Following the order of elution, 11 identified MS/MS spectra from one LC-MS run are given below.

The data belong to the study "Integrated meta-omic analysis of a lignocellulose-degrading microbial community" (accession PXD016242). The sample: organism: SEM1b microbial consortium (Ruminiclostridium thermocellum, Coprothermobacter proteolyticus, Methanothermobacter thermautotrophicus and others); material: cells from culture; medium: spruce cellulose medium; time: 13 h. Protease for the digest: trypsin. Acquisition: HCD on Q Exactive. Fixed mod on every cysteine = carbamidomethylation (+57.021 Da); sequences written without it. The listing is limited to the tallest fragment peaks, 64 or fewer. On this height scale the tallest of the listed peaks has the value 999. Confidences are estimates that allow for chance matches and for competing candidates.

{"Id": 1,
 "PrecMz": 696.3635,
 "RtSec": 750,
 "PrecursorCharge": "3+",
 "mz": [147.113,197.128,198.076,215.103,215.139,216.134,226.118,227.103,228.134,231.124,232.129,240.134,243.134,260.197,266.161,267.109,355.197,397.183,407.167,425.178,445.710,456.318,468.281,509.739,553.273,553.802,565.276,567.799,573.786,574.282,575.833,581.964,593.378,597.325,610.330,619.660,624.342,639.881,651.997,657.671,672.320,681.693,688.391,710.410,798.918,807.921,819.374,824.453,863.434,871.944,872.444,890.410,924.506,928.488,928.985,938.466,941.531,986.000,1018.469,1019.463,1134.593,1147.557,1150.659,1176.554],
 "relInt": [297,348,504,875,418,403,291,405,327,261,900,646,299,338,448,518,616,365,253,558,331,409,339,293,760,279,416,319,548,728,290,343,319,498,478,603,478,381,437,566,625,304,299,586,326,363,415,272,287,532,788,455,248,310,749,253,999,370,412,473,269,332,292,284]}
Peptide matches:
#1 GTEHKHEAQKPEKLEINV	0.90
Chemical formula: C90H147N27O30
Bond coverage: 8 of 17
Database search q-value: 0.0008
Taxon: Acetivibrio thermocellus
Residues whose order the peaks leave open: G1-H4, H6-E7, P11-E15, N17-V18
Assigned peaks: 941.531 y8; 232.129 y2; 215.103 y2-NH3; 872.444 b15^2 13C; 553.273 b5; 672.320 b6-H2O; 355.197 KPE internal; 710.410 PEKLEI internal; 425.178 b4; 573.786 b10^2; 871.944 b15^2; 597.325 PEKLE internal; 1019.463 b9 13C; 890.410 b8; 565.276 b10-NH3^2; 819.374 b7; 1018.469 b9; 397.183 a4; 468.281 PEKL internal; 445.710 b8^2; 798.918 b14-NH3^2; 928.488 b16^2; 509.739 b9^2; 863.434 b15-NH3^2; 407.167 b4-H2O; 924.506 y8-NH3

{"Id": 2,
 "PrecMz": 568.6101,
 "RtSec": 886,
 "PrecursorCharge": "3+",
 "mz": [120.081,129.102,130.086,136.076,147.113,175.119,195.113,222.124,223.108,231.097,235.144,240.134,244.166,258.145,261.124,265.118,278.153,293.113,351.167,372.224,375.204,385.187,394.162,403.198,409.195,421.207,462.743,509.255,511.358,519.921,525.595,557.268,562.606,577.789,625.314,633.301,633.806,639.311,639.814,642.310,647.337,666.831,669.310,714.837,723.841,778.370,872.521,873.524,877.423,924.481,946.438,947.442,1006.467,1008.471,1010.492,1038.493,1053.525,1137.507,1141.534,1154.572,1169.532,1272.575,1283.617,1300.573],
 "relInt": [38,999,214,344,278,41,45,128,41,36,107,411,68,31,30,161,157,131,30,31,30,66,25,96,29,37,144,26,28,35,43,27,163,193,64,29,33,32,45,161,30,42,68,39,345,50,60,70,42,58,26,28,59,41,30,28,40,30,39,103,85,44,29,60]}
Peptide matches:
#1 EKYETEVRPYMMK	0.99
Chemical formula: C75H118N18O23S2
Bond coverage: 10 of 12
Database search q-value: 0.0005
Taxon: Coprothermobacter proteolyticus
Residues whose order the peaks leave open: V7-R8, P9-Y10
Assigned peaks: 129.102 y1-H2O; 240.134 b2-H2O; 723.841 y11^2; 136.076 imm Y; 147.113 y1; 130.086 y1-NH3; 577.789 y9^2; 562.606 precursor-H2O^3; 265.118 YE-CO internal; 642.310 y10^2; 278.153 y2; 462.743 y7^2; 293.113 YE internal; 1154.572 y9; 403.198 b3-H2O; 669.310 y5; 924.481 y7; 639.814 b10-H2O^2 13C; 525.595 y12^3; 1053.525 y8; 714.837 y11-H2O^2; 421.207 b3; 231.097 ET internal; 633.806 y10-H2O^2 13C; 639.311 b10-H2O^2; 258.145 b2; 261.124 y2-NH3; 633.301 y10-H2O^2; 409.195 y3; 1283.617 y10; 509.255 b8-H2O^2; 394.162 YET internal

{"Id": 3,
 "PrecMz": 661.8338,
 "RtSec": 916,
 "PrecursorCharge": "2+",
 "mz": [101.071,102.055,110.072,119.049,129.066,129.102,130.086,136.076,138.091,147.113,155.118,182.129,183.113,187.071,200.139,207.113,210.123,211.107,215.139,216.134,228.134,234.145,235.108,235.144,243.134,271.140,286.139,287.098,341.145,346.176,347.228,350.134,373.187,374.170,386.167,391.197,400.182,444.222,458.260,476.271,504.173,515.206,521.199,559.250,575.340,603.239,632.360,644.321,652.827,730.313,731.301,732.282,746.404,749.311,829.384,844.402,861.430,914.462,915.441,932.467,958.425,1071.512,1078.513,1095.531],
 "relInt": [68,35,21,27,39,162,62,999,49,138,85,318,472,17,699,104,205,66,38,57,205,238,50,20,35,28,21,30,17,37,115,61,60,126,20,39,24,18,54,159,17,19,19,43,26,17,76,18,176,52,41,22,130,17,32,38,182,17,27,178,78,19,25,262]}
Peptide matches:
#1 QVYADNGVELSK	0.99
Chemical formula: C57H91N15O21
Bond coverage: 10 of 11
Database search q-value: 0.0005
Taxon: Acetivibrio thermocellus
Residues whose order the peaks leave open: Q1-V2
Assigned peaks: 136.076 imm Y; 200.139 a2; 1095.531 y10; 234.145 y2; 210.123 b2-H2O; 228.134 b2; 861.430 y8; 932.467 y9; 652.827 precursor-H2O^2; 129.102 y1-H2O; 476.271 y4; 147.113 y1; 746.404 y7; 374.170 b3-NH3; 347.228 y3; 207.113 YA-CO internal; 958.425 b9-H2O; 632.360 y6; 101.071 a1; 211.107 b2-NH3; 130.086 y1-NH3; 350.134 YAD internal; 373.187 b3-H2O; 216.134 y2-H2O; 458.260 y4-H2O; 730.313 b7-H2O; 235.108 YA internal; 559.250 b5-H2O; 731.301 b7-NH3; 391.197 b3; 844.402 y8-NH3; 215.139 EL-CO internal; 102.055 imm E; 243.134 EL internal; 829.384 b8-H2O; 287.098 DNG internal; 271.140 NGV internal; 915.441 y9-NH3; 575.340 y5; 1078.513 y10-NH3; 400.182 NGVE internal; 286.139 GVE internal; 386.167 DNGV internal; 1071.512 b10-H2O; 444.222 b4-H2O; 187.071 AD internal; 914.462 y9-H2O

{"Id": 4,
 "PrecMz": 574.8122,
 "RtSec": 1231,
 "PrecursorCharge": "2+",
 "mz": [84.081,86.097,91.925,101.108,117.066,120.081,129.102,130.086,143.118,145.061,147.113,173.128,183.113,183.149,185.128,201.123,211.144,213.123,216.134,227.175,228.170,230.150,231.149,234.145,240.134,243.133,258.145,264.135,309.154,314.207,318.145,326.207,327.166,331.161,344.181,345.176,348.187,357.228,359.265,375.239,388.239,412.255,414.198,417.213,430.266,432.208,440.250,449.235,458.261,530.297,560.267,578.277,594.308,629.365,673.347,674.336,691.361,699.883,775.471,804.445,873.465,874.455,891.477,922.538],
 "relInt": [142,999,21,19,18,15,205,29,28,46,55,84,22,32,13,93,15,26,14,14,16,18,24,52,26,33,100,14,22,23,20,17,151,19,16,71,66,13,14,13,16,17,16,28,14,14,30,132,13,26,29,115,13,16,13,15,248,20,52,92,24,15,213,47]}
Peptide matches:
#1 SGISILETNSK	0.99
Chemical formula: C48H85N13O19
Bond coverage: 9 of 10
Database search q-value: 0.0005
Taxon: Acetivibrio thermocellus
Residues whose order the peaks leave open: S1-G2
Assigned peaks: 86.097 imm L/I; 691.361 y6; 891.477 y8; 129.102 y1-H2O; 327.166 b4-H2O; 84.081 imm K-NH3; 449.235 y4; 578.277 y5; 258.145 b3; 201.123 IS internal; 804.445 y7; 173.128 IS-CO internal; 345.176 b4; 348.187 y3; 147.113 y1; 234.145 y2; 145.061 b2; 243.133 LE internal; 440.250 b5-H2O; 130.086 y1-NH3; 560.267 y5-H2O; 240.134 b3-H2O; 873.465 y8-H2O; 314.207 ISI internal; 183.113 IS-H2O internal; 331.161 y3-NH3; 101.108 imm K; 230.150 a3; 117.066 a2; 344.181 LET internal; 874.455 y8-NH3; 674.336 y6-NH3; 227.175 IL internal; 430.266 a5; 432.208 y4-NH3; 216.134 y2-H2O; 673.347 y6-H2O; 458.261 b5

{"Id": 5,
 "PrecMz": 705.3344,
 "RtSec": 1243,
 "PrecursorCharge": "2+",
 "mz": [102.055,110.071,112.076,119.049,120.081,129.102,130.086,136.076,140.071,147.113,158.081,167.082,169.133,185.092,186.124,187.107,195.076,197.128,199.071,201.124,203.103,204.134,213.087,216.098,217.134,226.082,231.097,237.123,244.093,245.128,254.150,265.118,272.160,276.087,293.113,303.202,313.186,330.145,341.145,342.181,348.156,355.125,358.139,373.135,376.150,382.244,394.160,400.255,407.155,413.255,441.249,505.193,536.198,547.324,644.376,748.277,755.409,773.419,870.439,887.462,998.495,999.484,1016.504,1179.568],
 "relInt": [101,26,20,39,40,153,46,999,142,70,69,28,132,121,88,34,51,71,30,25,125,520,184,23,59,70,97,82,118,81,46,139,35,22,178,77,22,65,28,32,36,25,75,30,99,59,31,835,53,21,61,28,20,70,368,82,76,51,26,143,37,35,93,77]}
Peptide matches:
#1 ETYENEPFPVGK	0.99
Chemical formula: C64H92N14O22
Bond coverage: 10 of 11
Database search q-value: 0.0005
Taxon: Acetivibrio thermocellus
Residues whose order the peaks leave open: E1-T2
Assigned peaks: 136.076 imm Y; 400.255 y4; 204.134 y2; 644.376 y6; 213.087 b2-H2O; 293.113 YE internal; 129.102 y1-H2O; 887.462 y8; 265.118 TY internal; 169.133 PV-CO internal; 203.103 a2; 244.093 EN internal; 102.055 a1; 376.150 b3-H2O; 231.097 b2; 1016.504 y9; 186.124 y2-H2O; 748.277 b6-H2O; 237.123 TY-CO internal; 245.128 PF internal; 1179.568 y10; 303.202 y3; 755.409 y7-H2O; 197.128 PV internal; 226.082 EN-H2O internal; 147.113 y1; 547.324 y5; 441.249 PFPV internal; 382.244 y4-H2O; 217.134 PF-CO internal; 407.155 YEN internal; 773.419 y7; 254.150 PVG internal; 130.086 y1-NH3; 120.081 imm F; 998.495 y9-H2O; 999.484 y9-NH3; 187.107 y2-NH3; 342.181 PFP internal; 394.160 b3; 373.135 ENE internal; 341.145 NEP internal; 505.193 b4-H2O; 870.439 y8-NH3; 355.125 ENE-H2O internal; 216.098 EN-CO internal; 536.198 YENE internal

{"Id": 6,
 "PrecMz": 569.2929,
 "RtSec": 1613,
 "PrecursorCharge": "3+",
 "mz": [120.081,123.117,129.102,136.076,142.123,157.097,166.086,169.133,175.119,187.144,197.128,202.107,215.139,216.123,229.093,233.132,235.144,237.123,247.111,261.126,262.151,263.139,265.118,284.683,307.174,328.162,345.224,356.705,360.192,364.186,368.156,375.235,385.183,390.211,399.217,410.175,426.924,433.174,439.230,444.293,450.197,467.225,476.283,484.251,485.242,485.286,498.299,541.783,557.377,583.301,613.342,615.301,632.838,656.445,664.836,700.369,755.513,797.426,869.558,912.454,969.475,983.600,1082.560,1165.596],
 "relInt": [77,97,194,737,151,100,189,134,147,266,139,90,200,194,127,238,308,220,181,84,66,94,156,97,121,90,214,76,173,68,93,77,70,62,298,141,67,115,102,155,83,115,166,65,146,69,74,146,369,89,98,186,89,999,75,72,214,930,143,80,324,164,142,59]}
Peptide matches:
#1 ITYVM(+15.99)IGDPSHTLSR	0.99
Chemical formula: C74H120N20O24S
Bond coverage: 13 of 14
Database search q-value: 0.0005
Taxon: Acetivibrio thermocellus
Residues whose order the peaks leave open: I1-T2
Assigned peaks: 797.426 y7; 136.076 imm Y; 969.475 y9; 235.144 YV-CO internal; 399.217 y7^2; 187.144 a2; 233.132 M(+15.99)I-CO internal; 237.123 TY-CO internal; 215.139 b2; 615.301 y11^2; 247.111 VM(+15.99) internal; 360.192 b3-H2O; 476.283 y4; 265.118 TY internal; 175.119 y1; 541.783 y10^2; 485.242 y9^2; 1082.560 y10; 410.175 YVM(+15.99) internal; 197.128 b2-H2O; 307.174 y5^2; 433.174 M(+15.99)IGD internal; 439.230 SHTL internal; 613.342 y5; 263.139 YV internal; 632.838 y12-CH4SO^2; 583.301 y11-CH4SO^2; 261.126 M(+15.99)I internal; 912.454 y8; 375.235 y3; 664.836 y12^2; 700.369 y6; 364.186 TYV internal; 262.151 y2; 390.211 y7-H2O^2; 1165.596 y11-CH4SO

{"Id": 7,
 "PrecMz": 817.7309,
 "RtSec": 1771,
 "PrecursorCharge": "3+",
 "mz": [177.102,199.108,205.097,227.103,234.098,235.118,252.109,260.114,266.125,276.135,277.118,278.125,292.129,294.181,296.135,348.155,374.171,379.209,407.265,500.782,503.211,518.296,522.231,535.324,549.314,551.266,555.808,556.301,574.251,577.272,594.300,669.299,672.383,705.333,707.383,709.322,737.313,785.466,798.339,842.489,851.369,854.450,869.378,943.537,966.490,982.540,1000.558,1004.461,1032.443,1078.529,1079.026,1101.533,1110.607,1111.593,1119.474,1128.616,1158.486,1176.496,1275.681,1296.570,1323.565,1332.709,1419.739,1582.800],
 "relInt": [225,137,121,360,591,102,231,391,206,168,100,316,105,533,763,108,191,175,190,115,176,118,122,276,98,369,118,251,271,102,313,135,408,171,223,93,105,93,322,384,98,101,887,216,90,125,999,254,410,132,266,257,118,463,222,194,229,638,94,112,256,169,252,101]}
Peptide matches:
#1 GTHPEFEAYSGFQGTGLHQIFK	0.99
Chemical formula: C113H159N29O33
Bond coverage: 17 of 21
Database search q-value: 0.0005
Taxon: Coprothermobacter proteolyticus
Residues whose order the peaks leave open: G1-H3, P4-E5, F21-K22
Assigned peaks: 1000.558 y9; 869.378 b8; 296.135 b3; 1176.496 b11; 294.181 y2; 1111.593 y10-NH3; 1032.443 b9; 672.383 y5; 842.489 y7; 227.103 PE internal; 798.339 b7; 278.125 b3-H2O; 535.324 y4; 574.251 PEFEA internal; 1079.026 y19^2 13C; 1323.565 b12; 1419.739 y13; 556.301 y10-NH3^2; 1158.486 b11-H2O; 177.102 GF-CO internal; 1119.474 b10; 943.537 y8; 266.125 HQ internal; 1128.616 y10; 374.171 PEF internal; 407.265 y3; 503.211 PEFE internal; 379.209 LHQ internal; 1332.709 y12; 276.135 FQ internal; 199.108 PE-CO internal; 669.299 b6; 1078.529 y19^2; 982.540 y9-H2O; 522.231 b5; 205.097 GF internal; 518.296 y4-NH3; 1110.607 y10-H2O; 555.808 y10-H2O^2; 500.782 y9^2; 348.155 FEA internal; 737.313 PEFEAY internal; 292.129 SGF internal; 235.118 HP internal; 1582.800 y14; 277.118 EF internal; 851.369 b8-H2O; 1275.681 y11; 785.466 y6

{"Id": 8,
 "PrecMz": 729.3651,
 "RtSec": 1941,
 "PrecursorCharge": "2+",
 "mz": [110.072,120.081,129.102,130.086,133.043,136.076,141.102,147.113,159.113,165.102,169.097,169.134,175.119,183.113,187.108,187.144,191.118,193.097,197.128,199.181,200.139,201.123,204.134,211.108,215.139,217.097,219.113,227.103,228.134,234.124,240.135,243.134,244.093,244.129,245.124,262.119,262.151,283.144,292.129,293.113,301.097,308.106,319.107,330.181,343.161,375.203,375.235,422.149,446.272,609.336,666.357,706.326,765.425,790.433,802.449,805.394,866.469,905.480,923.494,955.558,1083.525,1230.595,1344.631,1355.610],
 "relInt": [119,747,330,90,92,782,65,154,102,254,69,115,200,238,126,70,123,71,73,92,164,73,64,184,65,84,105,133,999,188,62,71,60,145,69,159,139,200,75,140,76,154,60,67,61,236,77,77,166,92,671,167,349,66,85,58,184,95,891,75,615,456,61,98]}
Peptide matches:
#1 INFCGTVGYALSR	0.99
Chemical formula: C64H100N18O19S
Bond coverage: 12 of 12
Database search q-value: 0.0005
Taxon: Acetivibrio thermocellus
Residues whose order the peaks leave open: none
Assigned peaks: 228.134 b2; 923.494 y9; 136.076 imm Y; 120.081 imm F; 666.357 y6; 1083.525 y10; 1230.595 y11; 765.425 y7; 183.113 TV-H2O internal; 375.203 b3; 175.119 y1; 234.124 NF-CO internal; 866.469 y8; 211.108 b2-NH3; 446.272 y4; 200.139 a2; 262.119 NF internal; 308.106 FC internal; 262.151 y2; 905.480 y9-H2O; 609.336 y5; 133.043 imm C(cam); 422.149 NFC internal; 375.235 y3; 301.097 CGT-H2O internal; 292.129 GYA internal; 201.123 TV internal; 245.124 y2-NH3; 1344.631 y12; 319.107 CGT internal

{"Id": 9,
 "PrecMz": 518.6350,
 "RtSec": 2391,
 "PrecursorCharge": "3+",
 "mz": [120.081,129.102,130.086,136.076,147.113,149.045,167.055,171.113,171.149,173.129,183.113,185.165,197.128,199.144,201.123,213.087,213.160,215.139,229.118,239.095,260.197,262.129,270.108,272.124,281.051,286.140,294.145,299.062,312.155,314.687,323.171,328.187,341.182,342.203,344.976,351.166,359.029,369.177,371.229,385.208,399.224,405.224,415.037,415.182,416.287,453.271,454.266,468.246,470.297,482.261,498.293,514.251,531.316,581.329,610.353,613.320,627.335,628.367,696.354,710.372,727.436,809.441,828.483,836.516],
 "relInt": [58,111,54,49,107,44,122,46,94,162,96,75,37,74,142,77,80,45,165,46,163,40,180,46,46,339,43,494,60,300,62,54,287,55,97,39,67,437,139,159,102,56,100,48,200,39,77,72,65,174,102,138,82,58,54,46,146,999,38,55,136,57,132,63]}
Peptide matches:
#1 IGDIVEVTVPDGVIK	0.90
Chemical formula: C70H120N16O23
Bond coverage: 12 of 14
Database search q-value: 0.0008
Taxon: Acetivibrio thermocellus
Residues whose order the peaks leave open: I1-G2, G12-V13
Assigned peaks: 628.367 y6; 369.177 VPDG internal; 286.140 b3; 314.687 y6^2; 416.287 y4; 270.108 PDG internal; 482.261 PDGVI internal; 260.197 y2; 385.208 GDIV internal; 627.335 b6; 371.229 a4; 727.436 y7; 828.483 y8; 129.102 y1-H2O; 147.113 y1; 498.293 b5; 399.224 b4; 531.316 y5; 470.297 a5; 312.155 VPD internal; 809.441 b8-H2O; 342.203 IVE internal; 610.353 y6-H2O; 328.187 DIV internal; 130.086 y1-NH3; 272.124 DGV internal; 171.113 b2

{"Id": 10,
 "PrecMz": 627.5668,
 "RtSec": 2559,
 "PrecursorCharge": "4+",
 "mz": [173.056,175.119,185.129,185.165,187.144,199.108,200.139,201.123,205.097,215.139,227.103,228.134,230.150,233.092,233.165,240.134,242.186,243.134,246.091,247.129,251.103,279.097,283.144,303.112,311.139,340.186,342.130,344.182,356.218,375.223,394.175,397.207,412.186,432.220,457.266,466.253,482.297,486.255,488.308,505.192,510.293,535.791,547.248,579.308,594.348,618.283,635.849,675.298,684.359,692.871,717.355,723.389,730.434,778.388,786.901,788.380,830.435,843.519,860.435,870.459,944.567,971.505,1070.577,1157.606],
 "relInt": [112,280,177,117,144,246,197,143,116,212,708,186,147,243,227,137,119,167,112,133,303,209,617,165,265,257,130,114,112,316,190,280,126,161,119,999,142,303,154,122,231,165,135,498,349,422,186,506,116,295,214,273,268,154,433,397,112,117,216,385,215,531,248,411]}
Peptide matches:
#1 YDPEIGIFGMNLSVTFEKPGHR	0.99
Chemical formula: C114H171N29O33S
Bond coverage: 16 of 21
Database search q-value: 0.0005
Taxon: Methanothermobacter thermautotrophicus
Residues whose order the peaks leave open: Y1-D2, P3-E4, G9-M10, P19-H21
Assigned peaks: 466.253 y4; 227.103 PE internal; 971.505 y8; 675.298 b6; 579.308 y10^2; 786.901 y14^2; 618.283 b5; 1157.606 y10; 788.380 b7; 870.459 y7; 594.348 y5; 251.103 a2; 486.255 y8^2; 692.871 y12^2; 397.207 PEIG internal; 175.119 y1; 723.389 y6; 340.186 PEI internal; 1070.577 y9; 199.108 PE-CO internal; 510.293 PEIGI internal; 860.435 y15^2; 215.139 EI-CO internal; 279.097 b2; 200.139 NL-CO internal; 228.134 NL internal; 635.849 y11^2; 243.134 EI internal; 535.791 y9^2; 303.112 GMN internal; 778.388 b21^3; 201.123 LS internal; 342.130 DPE internal; 505.192 b4; 684.359 y12-NH3^2; 205.097 FG internal; 246.091 MN internal

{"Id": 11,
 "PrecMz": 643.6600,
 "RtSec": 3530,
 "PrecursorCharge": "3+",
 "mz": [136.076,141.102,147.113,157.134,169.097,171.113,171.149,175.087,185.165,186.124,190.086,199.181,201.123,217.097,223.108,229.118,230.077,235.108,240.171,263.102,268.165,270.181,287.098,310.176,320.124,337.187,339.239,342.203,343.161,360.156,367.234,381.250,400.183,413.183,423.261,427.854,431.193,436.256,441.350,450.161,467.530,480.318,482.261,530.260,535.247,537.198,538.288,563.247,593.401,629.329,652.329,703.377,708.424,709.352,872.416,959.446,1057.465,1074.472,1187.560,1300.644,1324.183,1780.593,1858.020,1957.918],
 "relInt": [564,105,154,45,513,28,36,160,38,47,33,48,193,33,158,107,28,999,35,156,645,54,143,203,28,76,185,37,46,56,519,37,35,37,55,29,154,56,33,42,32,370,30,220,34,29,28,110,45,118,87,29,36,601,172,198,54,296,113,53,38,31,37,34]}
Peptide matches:
#1 DFPAVVIIDSYGNDLYK	0.99
Chemical formula: C90H133N19O28
Bond coverage: 15 of 16
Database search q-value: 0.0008
Taxon: Acetivibrio thermocellus
Residues whose order the peaks leave open: D1-F2
Assigned peaks: 235.108 a2; 268.165 PAV internal; 709.352 y6; 136.076 imm Y; 367.234 PAVV internal; 169.097 PA internal; 480.318 PAVVI internal; 1074.472 y9; 530.260 b5; 310.176 y2; 959.446 y8; 201.123 ID-CO internal; 872.416 y7; 263.102 b2; 431.193 b4; 147.113 y1; 287.098 GND internal; 629.329 b6; 1187.560 y10; 229.118 ID internal; 141.102 PA-CO internal; 652.329 y5; 360.156 b3; 423.261 y3; 270.181 AVV internal; 1300.644 y11; 343.161 NDL internal; 593.401 PAVVII internal; 450.161 YGND internal; 342.203 IID internal; 413.183 b4-H2O; 400.183 GNDL internal; 538.288 y4; 230.077 ND internal; 171.113 AV internal